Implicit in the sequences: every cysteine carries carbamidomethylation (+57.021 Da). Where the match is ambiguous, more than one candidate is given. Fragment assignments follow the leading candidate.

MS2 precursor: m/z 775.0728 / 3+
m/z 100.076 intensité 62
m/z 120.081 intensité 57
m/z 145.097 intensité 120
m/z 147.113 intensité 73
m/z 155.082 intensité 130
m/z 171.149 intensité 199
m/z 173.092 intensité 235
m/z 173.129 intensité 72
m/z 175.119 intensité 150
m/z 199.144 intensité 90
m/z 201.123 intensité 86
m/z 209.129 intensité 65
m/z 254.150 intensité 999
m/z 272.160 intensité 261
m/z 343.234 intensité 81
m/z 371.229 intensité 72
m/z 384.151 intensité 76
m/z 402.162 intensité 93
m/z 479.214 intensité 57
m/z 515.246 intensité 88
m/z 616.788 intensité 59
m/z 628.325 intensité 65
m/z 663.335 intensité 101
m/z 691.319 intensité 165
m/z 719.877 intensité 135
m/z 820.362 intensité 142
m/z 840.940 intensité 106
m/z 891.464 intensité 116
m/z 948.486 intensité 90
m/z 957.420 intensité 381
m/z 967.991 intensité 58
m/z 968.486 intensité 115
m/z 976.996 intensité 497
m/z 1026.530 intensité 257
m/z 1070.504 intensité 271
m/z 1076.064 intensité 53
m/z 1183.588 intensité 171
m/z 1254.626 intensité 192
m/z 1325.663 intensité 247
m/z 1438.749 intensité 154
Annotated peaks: y1 +R 175.119, y6 691.319, y7 +E 820.362, y8 +H 957.420, y8(2+) 479.214, y9 +I 1070.504, y10 +L 1183.588, y11 +A 1254.626, y12 +A 1325.663, y12(2+) 663.335, y13 +I 1438.749, y13(2+) 719.877, y15(2+) +EI 840.940, y16(2+) +T 891.464, y17(2+) +N 948.486, y18(2+) +G 976.996, y19(2+) +V 1026.530, y20(2+) +V 1076.064, b2 +AT 173.092, b3 +V 272.160, b4 +V 371.229, y18-H2O(2+) 967.991, y18-NH3(2+) 968.486, b2-H2O 155.082, b3-H2O 254.150, a2 145.097, a4 343.234, int(VV-CO) 171.149, int(TV-CO) 173.129, int(VV) 199.144, int(TV) 201.123, int(GNTE) 402.162
Candidates:
* ATVVGNTEIIAALIHEGCALDR	99%
Modifications: only the fixed ones; Chemical formula: C99H167N29O33S; Calculated mass: 2322.2002 Da; Intensity explained: 92%; Backbone bonds with an ion: 15 of 21; Source protein: Ankyrin repeat domain-containing protein 6 (ANKRD6, Q9Y2G4); Location: 82-103; Species: Homo sapiens

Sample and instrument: The sample was prepared from Homo sapiens. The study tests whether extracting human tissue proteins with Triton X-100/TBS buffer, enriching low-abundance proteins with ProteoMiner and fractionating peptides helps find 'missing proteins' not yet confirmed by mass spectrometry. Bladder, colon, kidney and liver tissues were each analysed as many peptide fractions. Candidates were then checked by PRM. Protein digestion was performed with trypsin. Peptide fragmentation: HCD.